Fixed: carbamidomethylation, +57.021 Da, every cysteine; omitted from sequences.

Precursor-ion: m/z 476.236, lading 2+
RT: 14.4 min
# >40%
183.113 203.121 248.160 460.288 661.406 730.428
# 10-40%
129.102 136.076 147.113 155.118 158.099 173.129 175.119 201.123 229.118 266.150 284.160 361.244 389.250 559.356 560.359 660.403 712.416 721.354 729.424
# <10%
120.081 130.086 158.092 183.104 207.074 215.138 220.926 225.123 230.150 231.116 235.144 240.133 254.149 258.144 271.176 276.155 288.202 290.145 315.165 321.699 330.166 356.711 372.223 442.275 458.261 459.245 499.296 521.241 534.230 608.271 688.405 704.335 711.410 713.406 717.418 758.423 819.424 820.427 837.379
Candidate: MVLSNMEK (0.90)
Modifications: none; Elemental formula: C39H70N10O13S2; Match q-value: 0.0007; Precursor neutral mass: 950.457 Da
Ion assignments:
129.102 → y1-H2O
130.086 → y1-NH3
147.113 → y1
203.121 → a2
231.116 → b2
258.144 → y2-H2O
276.155 → y2
521.241 → y4
608.271 → y5
704.335 → y6-NH3
721.354 → y6
820.427 → y7

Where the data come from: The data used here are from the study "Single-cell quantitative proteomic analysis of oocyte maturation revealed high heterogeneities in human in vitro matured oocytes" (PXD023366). The sample under study is from Homo sapiens. Sample details: material: oocyte (single cell); time: metaphase II; treatment: in vivo maturation. Proteins were proteolysed with trypsin. Spectra were acquired by HCD fragmentation; the instrument was Q Exactive HF.